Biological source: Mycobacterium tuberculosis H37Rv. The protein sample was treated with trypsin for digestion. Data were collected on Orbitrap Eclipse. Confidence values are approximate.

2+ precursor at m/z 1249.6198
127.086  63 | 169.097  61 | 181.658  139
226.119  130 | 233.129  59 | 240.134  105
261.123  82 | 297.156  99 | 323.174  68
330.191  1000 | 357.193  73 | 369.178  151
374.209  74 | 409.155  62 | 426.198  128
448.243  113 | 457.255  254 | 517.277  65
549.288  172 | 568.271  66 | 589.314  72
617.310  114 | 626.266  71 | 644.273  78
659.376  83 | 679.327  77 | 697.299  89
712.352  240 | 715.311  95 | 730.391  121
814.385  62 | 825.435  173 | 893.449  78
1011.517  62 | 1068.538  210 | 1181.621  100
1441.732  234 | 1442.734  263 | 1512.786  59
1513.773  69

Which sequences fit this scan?
GPAAESMAVTAAPYIGWLYTTAEK
Match confidence: confident, 99%

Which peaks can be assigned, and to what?
a2 (127.09), internal PA (169.10), b3 (226.12), internal PY-28 (233.13), internal PAA (240.13), internal PY (261.12), b4 (297.16), internal IGW (357.19), internal PAAE (369.18), internal PYI (374.21), b5 (426.20), y4 (448.24), y5 (549.29), internal PYIGW (617.31), b7-18 (626.27), b7 (644.27), b8-18 (697.30), y6 (712.35), b8 (715.31), internal PYIGWL (730.39), b9 (814.39), y7 (825.44), y8 (1011.52), y9 (1068.54), y10 (1181.62), y12 (1441.73), y12 iso1 (1442.73), y13 (1512.79)

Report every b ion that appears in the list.
b3, b4, b5, b7, b8 and b9.

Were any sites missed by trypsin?
Count: 0.

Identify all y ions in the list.
y4, y5, y6, y7, y8, y9, y10, y12 and y13.